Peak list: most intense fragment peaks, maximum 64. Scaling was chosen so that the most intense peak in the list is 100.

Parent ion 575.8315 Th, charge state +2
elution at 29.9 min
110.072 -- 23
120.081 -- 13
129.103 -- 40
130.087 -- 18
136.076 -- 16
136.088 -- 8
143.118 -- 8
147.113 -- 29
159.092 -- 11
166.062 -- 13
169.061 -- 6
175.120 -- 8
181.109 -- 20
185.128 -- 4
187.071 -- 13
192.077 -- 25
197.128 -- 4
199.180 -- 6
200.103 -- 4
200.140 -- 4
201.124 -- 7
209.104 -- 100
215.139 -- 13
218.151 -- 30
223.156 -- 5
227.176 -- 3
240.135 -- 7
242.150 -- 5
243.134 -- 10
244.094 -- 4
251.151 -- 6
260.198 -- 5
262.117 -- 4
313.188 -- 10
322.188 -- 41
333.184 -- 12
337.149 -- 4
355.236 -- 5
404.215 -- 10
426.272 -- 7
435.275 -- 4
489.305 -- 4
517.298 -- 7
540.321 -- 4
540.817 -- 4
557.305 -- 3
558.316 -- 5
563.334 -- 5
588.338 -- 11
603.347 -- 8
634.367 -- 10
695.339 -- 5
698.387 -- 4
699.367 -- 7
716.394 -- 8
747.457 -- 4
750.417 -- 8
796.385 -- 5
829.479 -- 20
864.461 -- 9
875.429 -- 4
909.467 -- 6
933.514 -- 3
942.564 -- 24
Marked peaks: 110.072 -> Imm-H | 129.103 -> y(1)-18 | 130.087 -> y(1)-17 | 147.113 -> y(1) | 181.109 -> a(2) | 185.128 -> internal AL | 187.071 -> internal AD | 199.180 -> internal LL-28 | 200.103 -> internal QA | 200.140 -> y(2)-18 | 201.124 -> y(2)-17 | 209.104 -> b(2) | 218.151 -> y(2) | 223.156 -> internal HL-28 | 227.176 -> internal LL | 242.150 -> internal LQ | 251.151 -> internal HL | 313.188 -> internal LQA | 322.188 -> b(3) | 355.236 -> internal LLQ | 404.215 -> y(4) | 426.272 -> internal LLQA | 435.275 -> b(4) | 517.298 -> y(5) | 540.321 -> y(10)^2 | 540.817 -> y(10)^2 13C | 563.334 -> b(5) | 588.338 -> y(6) | 634.367 -> b(6) | 698.387 -> y(7)-18 | 699.367 -> y(7)-17 | 716.394 -> y(7) | 747.457 -> b(7) | 829.479 -> y(8) | 933.514 -> b(9) | 942.564 -> y(9)
Proposed peptides:
* AHLLQALADAK (prob. 99%)
Calculated monoisotopic mass: 1149.6506 Da
Matched intensity: 69%
Bond coverage: 9 of 10
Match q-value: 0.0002
Residues whose order the peaks leave open: A8-D9

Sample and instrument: Digestion enzyme: trypsin. Fragmentation was done with HCD.